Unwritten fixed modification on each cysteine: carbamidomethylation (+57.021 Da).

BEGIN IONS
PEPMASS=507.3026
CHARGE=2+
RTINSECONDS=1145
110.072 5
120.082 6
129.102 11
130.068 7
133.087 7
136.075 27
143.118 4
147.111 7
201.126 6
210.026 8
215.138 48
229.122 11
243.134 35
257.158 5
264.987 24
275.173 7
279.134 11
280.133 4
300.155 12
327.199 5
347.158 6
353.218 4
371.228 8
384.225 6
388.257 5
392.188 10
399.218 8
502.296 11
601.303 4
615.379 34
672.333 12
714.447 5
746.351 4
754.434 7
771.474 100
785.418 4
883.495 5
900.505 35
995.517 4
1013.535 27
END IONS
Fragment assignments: y1 +K = 147.111; y2 +Q = 275.173; y3 +I = 388.257; y4 +N = 502.296; y5 +I = 615.379; y6 +V = 714.447; y7 +G = 771.474; y8 +E = 900.505; b2 +LE = 243.134; b3 +G = 300.155; b4 +V = 399.218; y1-H2O = 129.102; y2-H2O = 257.158; y3-NH3 = 371.228; y7-NH3 = 754.434; y8-NH3 = 883.495; a2 = 215.138; int VIN = 327.199; int GVIN = 384.225
Peptide matches:
* LEGVINIQK: 99%
Mods: none
Elemental formula: C45H80N12O14
Theoretical neutral mass: 1012.5917 Da
Mass error: -1.0 ppm
Intensity explained: 65%
Bonds covered: 8 of 8
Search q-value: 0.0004
Observed mass: 1012.591 Da
Stretches of unproven order: none

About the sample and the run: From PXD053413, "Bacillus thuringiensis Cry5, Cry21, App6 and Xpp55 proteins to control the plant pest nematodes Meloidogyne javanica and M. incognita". This one is from Bacillus thuringiensis. Peptides were produced with trypsin as the protease. Note that the instrument was TripleTOF 6600.